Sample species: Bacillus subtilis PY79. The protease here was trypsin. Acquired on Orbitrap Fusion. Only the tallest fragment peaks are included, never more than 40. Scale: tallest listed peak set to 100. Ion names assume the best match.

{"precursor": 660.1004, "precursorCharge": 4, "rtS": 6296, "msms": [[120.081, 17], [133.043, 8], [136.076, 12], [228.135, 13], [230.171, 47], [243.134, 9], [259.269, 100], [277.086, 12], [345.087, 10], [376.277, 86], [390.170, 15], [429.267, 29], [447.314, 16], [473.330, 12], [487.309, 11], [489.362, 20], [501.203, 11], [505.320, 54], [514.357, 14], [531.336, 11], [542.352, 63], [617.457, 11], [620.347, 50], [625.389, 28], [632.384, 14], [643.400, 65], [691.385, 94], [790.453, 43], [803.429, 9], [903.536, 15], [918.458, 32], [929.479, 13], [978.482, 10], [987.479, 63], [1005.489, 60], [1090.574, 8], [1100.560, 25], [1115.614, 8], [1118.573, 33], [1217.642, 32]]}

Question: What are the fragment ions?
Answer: 133.04 [imm. C(cam)]; 228.14 [internal VQ]; 230.17 [cleaved tag]; 243.13 [internal LE]; 277.09 [internal EM[Oxidation]]; 376.28 [y1]; 390.17 [internal LEM[Oxidation]]; 429.27 [b3]; 487.31 [y2-H2O]; 505.32 [y2]; 514.36 [a4]; 542.35 [b4]; 620.35 [y3]; 625.39 [b5-H2O]; 643.40 [b5]; 691.39 [y4]; 790.45 [y5]; 803.43 [b6]; 903.54 [y6]; 918.46 [b7]; 987.48 [b8-H2O]; 1005.49 [b8]; 1090.57 [a9]; 1100.56 [b9-H2O]; 1115.61 [y8-CH4SO]; 1118.57 [b9]; 1217.64 [b10]

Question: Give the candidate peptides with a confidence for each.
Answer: [TMT6plex]-AAGLTC[Carbamidomethyl]DSLVQLEM[Oxidation]IVADEK[TMT6plex] (confident, 99%)